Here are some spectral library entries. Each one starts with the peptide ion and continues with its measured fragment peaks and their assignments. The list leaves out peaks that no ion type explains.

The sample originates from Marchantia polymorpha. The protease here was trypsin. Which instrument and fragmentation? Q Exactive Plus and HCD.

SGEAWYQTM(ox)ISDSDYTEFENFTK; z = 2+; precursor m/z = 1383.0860
[159.091,26] imm. W
[201.086,19] int(EA)
[248.159,24] y2
[258.124,19] int(AW)
[274.101,21] b3
[345.138,69] b4
[395.226,17] y3
[478.205,14] int(WYQ)
[503.221,43] a5
[509.270,45] y4
[513.204,21] b5-H2O
[531.219,57] b5
[638.312,34] y5
[666.285,18] a6
[676.266,14] b6-H2O
[694.281,44] b6
[785.380,51] y6
[822.334,20] b7
[914.428,25] y7
[923.374,14] b8
[1015.471,27] y8
[1052.402,15] b9-H2O
[1070.412,17] b9
[1178.530,35] y9
[1183.490,17] b10
[1380.601,33] y11
[1495.616,25] y12
[1582.651,100] y13
[1695.732,44] y14
[1943.831,24] y16
[2071.840,14] y17
Reliability: near certain